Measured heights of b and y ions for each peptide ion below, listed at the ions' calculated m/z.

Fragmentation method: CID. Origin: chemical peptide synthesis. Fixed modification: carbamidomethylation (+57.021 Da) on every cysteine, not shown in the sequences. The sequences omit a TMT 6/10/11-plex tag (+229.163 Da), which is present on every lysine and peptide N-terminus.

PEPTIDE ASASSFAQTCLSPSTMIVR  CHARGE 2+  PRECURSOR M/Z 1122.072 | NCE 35
mz 387.271 | I 6 | annotation y3 / mz 388.239 | I 18 | annotation b2 / mz 459.276 | I 24 | annotation b3 / mz 518.312 | I 6 | annotation y4 / mz 546.308 | I 29 | annotation b4 / mz 619.360 | I 12 | annotation y5
mz 633.341 | I 41 | annotation b5 / mz 706.392 | I 12 | annotation y6 / mz 780.409 | I 59 | annotation b6 / mz 803.444 | I 82 | annotation y7 / mz 849.421 | I 12 | annotation y15^2 / mz 851.446 | I 47 | annotation b7
mz 890.476 | I 71 | annotation y8 / mz 892.937 | I 6 | annotation y16^2 / mz 928.456 | I 6 | annotation y17^2 / mz 971.972 | I 12 | annotation y18^2 / mz 979.505 | I 76 | annotation b8 / mz 1003.560 | I 35 | annotation y9
mz 1080.552 | I 100 | annotation b9 / mz 1163.591 | I 47 | annotation y10 / mz 1240.583 | I 29 | annotation b10 / mz 1264.639 | I 71 | annotation y11 / mz 1353.667 | I 24 | annotation b11 / mz 1392.697 | I 47 | annotation y12
mz 1440.699 | I 47 | annotation b12 / mz 1463.734 | I 59 | annotation y13 / mz 1610.803 | I 29 | annotation y14 / mz 1697.835 | I 29 | annotation y15 / mz 1725.832 | I 6 | annotation b15 / mz 1784.867 | I 24 | annotation y16
mz 1855.904 | I 12 | annotation y17 / mz 1856.872 | I 6 | annotation b16 / mz 1942.936 | I 18 | annotation y18

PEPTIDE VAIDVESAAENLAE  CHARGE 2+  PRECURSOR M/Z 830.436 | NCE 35
mz 329.239 | I 14 | annotation b1 / mz 446.225 | I 29 | annotation y4 / mz 513.360 | I 29 | annotation b3 / mz 575.267 | I 29 | annotation y5 / mz 628.387 | I 29 | annotation b4 / mz 646.304 | I 43 | annotation y6
mz 717.341 | I 29 | annotation y7 / mz 727.455 | I 57 | annotation b5 / mz 804.373 | I 29 | annotation y8 / mz 856.498 | I 86 | annotation b6 / mz 933.416 | I 29 | annotation y9 / mz 943.530 | I 29 | annotation b7
mz 1014.567 | I 100 | annotation b8 / mz 1085.604 | I 86 | annotation b9 / mz 1214.647 | I 57 | annotation b10 / mz 1328.690 | I 14 | annotation b11 / mz 1331.633 | I 14 | annotation y13

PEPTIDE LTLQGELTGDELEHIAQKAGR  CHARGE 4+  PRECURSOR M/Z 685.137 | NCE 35
mz 343.254 | I 4 | annotation b1 / mz 370.563 | I 1 | annotation y8^3 / mz 394.751 | I 1 | annotation y5^2 / mz 430.269 | I 6 | annotation y6^2 / mz 444.302 | I 7 | annotation b2 / mz 486.811 | I 5 | annotation y7^2
mz 494.286 | I 5 | annotation y11^3 / mz 532.628 | I 3 | annotation y12^3 / mz 551.635 | I 8 | annotation y13^3 / mz 555.341 | I 14 | annotation y8^2 / mz 557.386 | I 17 | annotation b3 / mz 585.318 | I 23 | annotation y14^3
mz 619.862 | I 17 | annotation y9^2 / mz 623.013 | I 18 | annotation y15^3 / mz 660.435 | I 4 | annotation y4 / mz 666.027 | I 5 | annotation y16^3 / mz 676.404 | I 15 | annotation y10^2 / mz 740.925 | I 15 | annotation y11^2
mz 742.466 | I 13 | annotation b5 / mz 788.494 | I 1 | annotation y5 / mz 798.439 | I 22 | annotation y12^2 / mz 799.097 | I 4 | annotation y20^3 / mz 812.456 | I 2 | annotation b18^3 / mz 826.950 | I 99 | annotation y13^2
mz 836.135 | I 3 | annotation b19^3 / mz 855.143 | I 4 | annotation b20^3 / mz 859.531 | I 2 | annotation y6 / mz 871.509 | I 37 | annotation b6 / mz 877.473 | I 100 | annotation y14^2 / mz 883.462 | I 2 | annotation b14^2
mz 934.015 | I 29 | annotation y15^2 / mz 940.004 | I 1 | annotation b15^2 / mz 975.523 | I 1 | annotation b16^2 / mz 984.593 | I 9 | annotation b7 / mz 998.537 | I 3 | annotation y16^2 / mz 1027.047 | I 14 | annotation y17^2
mz 1085.640 | I 2 | annotation b8 / mz 1257.689 | I 1 | annotation b10

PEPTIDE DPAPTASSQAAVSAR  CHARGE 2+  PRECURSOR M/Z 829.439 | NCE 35
mz 333.188 | I 2 | annotation y3 / mz 345.197 | I 54 | annotation b1 / mz 432.257 | I 2 | annotation y4 / mz 442.250 | I 6 | annotation b2 / mz 503.294 | I 2 | annotation y5 / mz 513.287 | I 21 | annotation b3
mz 524.773 | I 1 | annotation y11^2 / mz 573.299 | I 9 | annotation y12^2 / mz 574.331 | I 5 | annotation y6 / mz 657.344 | I 3 | annotation y14^2 / mz 702.389 | I 3 | annotation y7 / mz 711.387 | I 4 | annotation b5
mz 782.425 | I 8 | annotation b6 / mz 789.421 | I 8 | annotation y8 / mz 869.457 | I 3 | annotation b7 / mz 876.453 | I 8 | annotation y9 / mz 947.490 | I 6 | annotation y10 / mz 956.489 | I 2 | annotation b8
mz 1048.538 | I 4 | annotation y11 / mz 1084.547 | I 6 | annotation b9 / mz 1145.591 | I 39 | annotation y12 / mz 1155.584 | I 4 | annotation b10 / mz 1216.628 | I 5 | annotation y13 / mz 1226.621 | I 5 | annotation b11
mz 1313.681 | I 100 | annotation y14 / mz 1325.690 | I 5 | annotation b12 / mz 1412.722 | I 2 | annotation b13 / mz 1483.759 | I 3 | annotation b14

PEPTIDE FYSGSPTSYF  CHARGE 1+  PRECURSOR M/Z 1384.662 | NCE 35
mz 540.302 | I 23 | annotation b2 / mz 614.282 | I 7 | annotation y5 / mz 627.334 | I 25 | annotation b3 / mz 684.355 | I 27 | annotation b4 / mz 771.387 | I 100 | annotation b5 / mz 868.440 | I 2 | annotation b6
mz 969.488 | I 32 | annotation b7 / mz 1008.431 | I 12 | annotation y9 / mz 1056.520 | I 53 | annotation b8 / mz 1219.583 | I 75 | annotation b9

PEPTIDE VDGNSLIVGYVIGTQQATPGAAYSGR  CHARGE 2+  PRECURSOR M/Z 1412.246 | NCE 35
mz 444.266 | I 26 | annotation b2 / mz 482.236 | I 3 | annotation y4 / mz 501.287 | I 3 | annotation b3 / mz 553.273 | I 5 | annotation y5 / mz 615.330 | I 15 | annotation b4 / mz 624.310 | I 3 | annotation y6
mz 681.331 | I 4 | annotation y7 / mz 702.362 | I 21 | annotation b5 / mz 778.384 | I 79 | annotation y8 / mz 788.908 | I 5 | annotation y16^2 / mz 815.446 | I 50 | annotation b6 / mz 879.432 | I 22 | annotation y9
mz 898.950 | I 2 | annotation y18^2 / mz 928.530 | I 77 | annotation b7 / mz 948.484 | I 1 | annotation y19^2 / mz 950.469 | I 18 | annotation y10 / mz 1005.026 | I 4 | annotation y20^2 / mz 1027.599 | I 72 | annotation b8
mz 1061.568 | I 11 | annotation y21^2 / mz 1078.528 | I 14 | annotation y11 / mz 1084.620 | I 27 | annotation b9 / mz 1105.084 | I 2 | annotation y22^2 / mz 1162.106 | I 2 | annotation y23^2 / mz 1190.616 | I 4 | annotation y24^2
mz 1206.586 | I 11 | annotation y12 / mz 1247.683 | I 46 | annotation b10 / mz 1307.634 | I 19 | annotation y13 / mz 1346.752 | I 57 | annotation b11 / mz 1364.655 | I 100 | annotation y14 / mz 1459.836 | I 41 | annotation b12
mz 1477.739 | I 53 | annotation y15 / mz 1516.857 | I 8 | annotation b13 / mz 1576.808 | I 34 | annotation y16 / mz 1617.905 | I 8 | annotation b14 / mz 1739.871 | I 16 | annotation y17 / mz 1745.964 | I 7 | annotation b15
mz 1796.893 | I 86 | annotation y18 / mz 1874.022 | I 11 | annotation b16 / mz 1895.961 | I 52 | annotation y19 / mz 1945.059 | I 14 | annotation b17

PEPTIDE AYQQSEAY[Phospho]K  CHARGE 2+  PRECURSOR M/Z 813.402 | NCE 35
mz 301.207 | I 38 | annotation b1 / mz 376.276 | I 36 | annotation y1 / mz 453.712 | I 3 | annotation y5^2 / mz 464.271 | I 54 | annotation b2 / mz 517.742 | I 2 | annotation y6^2 / mz 592.329 | I 74 | annotation b3
mz 619.305 | I 30 | annotation y2 / mz 663.302 | I 7 | annotation y8^2 / mz 690.343 | I 100 | annotation y3 / mz 720.388 | I 93 | annotation b4 / mz 807.420 | I 5 | annotation b5 / mz 819.385 | I 2 | annotation y4
mz 906.417 | I 95 | annotation y5 / mz 936.462 | I 96 | annotation b6 / mz 1007.500 | I 35 | annotation b7 / mz 1034.476 | I 4 | annotation y6 / mz 1162.534 | I 2 | annotation y7 / mz 1250.529 | I 24 | annotation b8
mz 1325.598 | I 44 | annotation y8

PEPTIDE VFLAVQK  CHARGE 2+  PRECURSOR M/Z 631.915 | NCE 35
mz 329.239 | I 59 | annotation b1 / mz 376.276 | I 42 | annotation y1 / mz 476.307 | I 52 | annotation b2 / mz 504.334 | I 63 | annotation y2 / mz 589.391 | I 66 | annotation b3 / mz 603.403 | I 66 | annotation y3
mz 660.428 | I 60 | annotation b4 / mz 674.440 | I 69 | annotation y4 / mz 759.497 | I 48 | annotation b5 / mz 787.524 | I 40 | annotation y5 / mz 887.555 | I 23 | annotation b6 / mz 934.592 | I 100 | annotation y6

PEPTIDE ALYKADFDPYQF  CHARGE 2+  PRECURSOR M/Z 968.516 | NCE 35
mz 301.207 | I 1 | annotation b1 / mz 414.291 | I 2 | annotation b2 / mz 554.261 | I 6 | annotation y4 / mz 560.842 | I 22 | annotation b6^2 / mz 577.355 | I 1 | annotation b3 / mz 634.376 | I 3 | annotation b7^2
mz 691.890 | I 100 | annotation b8^2 / mz 740.416 | I 4 | annotation b9^2 / mz 816.356 | I 1 | annotation y6 / mz 821.948 | I 12 | annotation b10^2 / mz 885.977 | I 31 | annotation b11^2 / mz 934.613 | I 3 | annotation b4
mz 1005.650 | I 2 | annotation b5 / mz 1120.677 | I 9 | annotation b6 / mz 1267.745 | I 3 | annotation b7 / mz 1359.678 | I 1 | annotation y9 / mz 1382.772 | I 21 | annotation b8 / mz 1642.888 | I 1 | annotation b10